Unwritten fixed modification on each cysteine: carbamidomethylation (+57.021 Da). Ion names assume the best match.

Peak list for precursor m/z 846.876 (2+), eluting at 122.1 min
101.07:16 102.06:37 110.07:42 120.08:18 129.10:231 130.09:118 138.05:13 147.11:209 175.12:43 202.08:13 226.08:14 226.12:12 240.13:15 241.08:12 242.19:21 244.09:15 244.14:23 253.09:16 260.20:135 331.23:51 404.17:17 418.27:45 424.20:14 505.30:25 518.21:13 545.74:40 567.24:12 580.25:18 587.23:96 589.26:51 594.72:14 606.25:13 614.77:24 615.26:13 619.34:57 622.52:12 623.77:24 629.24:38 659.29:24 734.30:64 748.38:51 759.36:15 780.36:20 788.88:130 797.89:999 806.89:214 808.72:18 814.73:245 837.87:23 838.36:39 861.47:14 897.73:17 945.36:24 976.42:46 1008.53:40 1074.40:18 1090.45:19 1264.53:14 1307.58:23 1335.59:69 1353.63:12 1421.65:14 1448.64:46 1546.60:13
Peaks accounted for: 147.11 is y1 | 260.20 is y2 | 331.23 is y3 | 418.27 is y4 | 505.30 is y5 | 619.34 is y6 | 748.38 is y7 | 861.47 is y8 | 1008.53 is y9 | 244.14 is b2 | 404.17 is b3 | 518.21 is b4 | 945.36 is b7 | 1074.40 is b8 | 594.72 is b9²⁺ | 129.10 is y1-H2O | 130.09 is y1-NH3 | 242.19 is y2-H2O | 587.23 is b5-H3PO4 | 734.30 is b6-H3PO4 | 424.20 is b7-H3PO4²⁺ | 976.42 is b8-H3PO4 | 1090.45 is b9-H3PO4 | 545.74 is b9-H3PO4²⁺ | 589.26 is b10-H3PO4²⁺ | 629.24 is b10-H2O²⁺ | 1264.53 is b11-H3PO4 | 1335.59 is b12-H3PO4 | 1448.64 is b13-H3PO4 | 797.89 is precursor-H3PO4²⁺ | 837.87 is precursor-H2O²⁺ | 838.36 is precursor-NH3²⁺ | 202.08 is internal NS | 226.08 is internal EN-H2O | 244.09 is internal EN | 102.06 is imm E | 120.08 is imm F
Hits:
  SRCNS[Phospho]FIENSSALK (confident, 99%)
Modifications: phosphorylation on S5
Explained intensity: 73%
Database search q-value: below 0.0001
Source protein: Rho family-interacting cell polarization regulator 2 (RIPOR2, Q9Y4F9)
Residues: 33-46
Observed mass: 1691.737 Da
Order not fixed by the main ion series: S1-R2

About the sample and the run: Derived from Homo sapiens. Cells lysed in guanidine HCl, trypsin digested, desalted on C18, phosphopeptides enriched by Fe3+-IMAC; nanoLC 3.5 h gradient on C18, Q Exactive Plus, data-dependent HCD, label-free. Protein cleavage by trypsin. MS/MS on Q Exactive Plus, fragmentation by HCD.